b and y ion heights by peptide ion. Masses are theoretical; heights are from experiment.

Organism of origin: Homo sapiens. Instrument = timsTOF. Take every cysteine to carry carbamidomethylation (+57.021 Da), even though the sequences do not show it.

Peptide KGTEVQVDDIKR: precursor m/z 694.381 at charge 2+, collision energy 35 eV
287.171 / 63 [b3]
416.214 / 100 [b4]
416.298 / 49 [y3]
515.282 / 39 [b5]
531.325 / 51 [y4]
643.341 / 33 [b6]
646.352 / 64 [y5]
742.409 / 39 [b7]
745.420 / 15 [y6]
857.436 / 29 [b8]
873.479 / 69 [y7]
972.463 / 16 [b9]
972.547 / 85 [y8]
1085.547 / 10 [b10]
1101.590 / 59 [y9]
1202.638 / 32 [y10]
1259.659 / 7 [y11]

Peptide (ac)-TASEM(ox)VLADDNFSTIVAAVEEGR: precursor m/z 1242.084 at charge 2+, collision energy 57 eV
490.226 / 100 [y4]
589.294 / 28 [y5]
731.368 / 38 [y7]
830.437 / 37 [y8]
943.521 / 43 [y9]
1131.600 / 53 [y11]

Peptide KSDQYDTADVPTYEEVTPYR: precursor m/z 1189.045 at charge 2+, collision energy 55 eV
435.235 / 63 [y3]
536.283 / 79 [y4]
622.283 / 89 [b5]
635.351 / 100 [y5]
909.395 / 34 [b8]
1024.422 / 68 [b9]
1123.490 / 64 [b10]
1353.668 / 13 [y11]
1468.695 / 79 [y12]

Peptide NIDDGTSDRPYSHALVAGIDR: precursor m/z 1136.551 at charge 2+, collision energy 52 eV
290.146 / 71 [y2]
460.251 / 26 [y4]
531.289 / 25 [y5]
630.357 / 100 [y6]
814.478 / 25 [y8]
818.316 / 63 [b8]
974.417 / 66 [b9]
1234.533 / 52 [b11]
1298.685 / 29 [y12]
1321.566 / 11 [b12]

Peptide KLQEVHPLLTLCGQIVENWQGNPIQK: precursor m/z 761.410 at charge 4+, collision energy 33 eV
275.171 / 57 [y2]
485.308 / 23 [y4]
542.780 / 90 [y9^2]
580.345 / 61 [b10^2]
599.351 / 63 [y5]
636.887 / 46 [b11^2]
656.373 / 61 [y6]
656.836 / 61 [y11^2]
716.903 / 100 [b12^2]
735.415 / 44 [b6]
784.431 / 56 [y7]
809.443 / 69 [b14^2]
865.985 / 71 [b15^2]
915.519 / 50 [b16^2]
970.510 / 42 [y8]
1130.101 / 89 [b19^2]
1213.596 / 40 [y10]

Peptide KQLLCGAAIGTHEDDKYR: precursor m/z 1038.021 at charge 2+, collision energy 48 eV
338.182 / 49 [y2]
370.245 / 54 [b3]
466.277 / 15 [y3]
581.304 / 51 [y4]
696.331 / 59 [y5]
771.418 / 76 [b7]
1063.480 / 100 [y8]
1120.502 / 17 [y9]
1233.586 / 64 [y10]

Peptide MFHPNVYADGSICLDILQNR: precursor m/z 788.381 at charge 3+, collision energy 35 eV
289.162 / 27 [y2]
416.175 / 21 [b3]
417.220 / 36 [y3]
436.253 / 53 [y7^2]
516.269 / 57 [y8^2]
530.305 / 100 [y4]
538.237 / 21 [b9^2]
566.748 / 48 [b10^2]
610.264 / 40 [b11^2]
643.389 / 71 [y5]
666.806 / 25 [b12^2]
726.339 / 74 [b6]
746.821 / 21 [b13^2]
758.416 / 25 [y6]
860.877 / 34 [b15^2]
871.500 / 73 [y7]
889.403 / 19 [b7]
960.440 / 19 [b8]
1031.530 / 42 [y8]
1132.488 / 4 [b10]
1144.614 / 9 [y9]
1219.520 / 16 [b11]
1332.604 / 8 [b12]
1474.732 / 4 [y13]

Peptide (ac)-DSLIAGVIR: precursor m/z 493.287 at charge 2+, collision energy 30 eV
245.077 / 24 [b2]
358.161 / 44 [b3]
387.271 / 57 [y3]
515.330 / 100 [y5]
599.304 / 63 [b6]
628.414 / 97 [y6]
741.498 / 66 [y7]

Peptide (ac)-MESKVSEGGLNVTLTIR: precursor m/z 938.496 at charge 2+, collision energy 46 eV
288.203 / 48 [y2]
389.251 / 53 [y3]
502.335 / 100 [y4]
603.382 / 18 [y5]
816.494 / 56 [y7]
929.578 / 8 [y8]
986.599 / 49 [y9]

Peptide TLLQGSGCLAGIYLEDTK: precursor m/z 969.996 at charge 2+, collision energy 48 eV
328.223 / 80 [b3]
456.282 / 60 [b4]
492.230 / 48 [y4]
605.314 / 81 [y5]
768.377 / 100 [y6]
817.387 / 71 [b8]
930.471 / 61 [b9]
938.483 / 25 [y8]
1001.508 / 10 [b10]
1009.520 / 53 [y9]
1058.530 / 39 [b11]
1122.604 / 48 [y10]
1334.677 / 41 [b13]
1339.656 / 50 [y12]
1483.710 / 93 [y14]

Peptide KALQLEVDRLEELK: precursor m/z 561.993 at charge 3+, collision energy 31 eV
260.197 / 46 [y2]
389.239 / 27 [y3]
554.366 / 25 [b5]
565.806 / 49 [y9^2]
622.348 / 41 [y10^2]
631.366 / 33 [y5]
648.370 / 71 [b11^2]
683.409 / 27 [b6]
686.378 / 27 [y11^2]
712.891 / 100 [b12^2]
742.920 / 28 [y12^2]
778.438 / 69 [y13^2]
787.467 / 27 [y6]
902.494 / 23 [y7]
1130.605 / 5 [y9]
1243.689 / 9 [y10]

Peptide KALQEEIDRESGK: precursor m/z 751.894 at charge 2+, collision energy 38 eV
420.209 / 100 [y4]
570.325 / 50 [b5]
576.310 / 24 [y5]
691.337 / 22 [y6]
699.367 / 70 [b6]
804.421 / 80 [y7]
927.478 / 85 [b8]
933.464 / 10 [y8]
1212.622 / 60 [b10]
1374.686 / 23 [y12]